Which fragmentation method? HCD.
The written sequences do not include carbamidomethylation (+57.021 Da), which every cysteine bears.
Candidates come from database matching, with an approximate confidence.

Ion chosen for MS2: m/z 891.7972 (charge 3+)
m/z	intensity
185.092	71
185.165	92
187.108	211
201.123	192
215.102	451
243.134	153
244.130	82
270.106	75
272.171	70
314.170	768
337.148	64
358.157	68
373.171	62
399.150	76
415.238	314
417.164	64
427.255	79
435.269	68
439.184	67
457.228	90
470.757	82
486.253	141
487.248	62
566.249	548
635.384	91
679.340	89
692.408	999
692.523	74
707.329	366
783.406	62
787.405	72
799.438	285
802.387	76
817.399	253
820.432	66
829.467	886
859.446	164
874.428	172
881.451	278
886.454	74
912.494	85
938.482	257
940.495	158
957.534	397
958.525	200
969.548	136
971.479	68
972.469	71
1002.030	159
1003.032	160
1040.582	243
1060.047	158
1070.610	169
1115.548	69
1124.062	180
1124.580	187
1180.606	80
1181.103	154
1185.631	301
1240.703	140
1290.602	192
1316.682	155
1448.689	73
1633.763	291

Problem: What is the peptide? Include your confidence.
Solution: VDVIEDKLKGEMMDLQHGSLFLR, high

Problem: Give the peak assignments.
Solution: y3 435.269, y5 635.384, y6 692.408, y7 829.467, y7++ 415.238, y8 957.534, y9 1070.610, y10 1185.631, y11 1316.682, y14 1633.763, y14++ 817.399, y15++ 881.451, y17++ 1002.030, y19++ 1124.062, y20++ 1180.606, y20+++ 787.405, y21+++ 820.432, b2 215.102, b3 314.170, b4 427.255, b8 912.494, b9 1040.582, b14++ 802.387, y8-NH3 940.495, y8-NH3++ 470.757, y19-NH3++ 1115.548, a2 187.108, SL internal 201.123, IE internal 243.134, DK internal 244.130, EDK internal 373.171, DVIE internal 457.228, IEDK internal 486.253, y20++ iso1 1181.103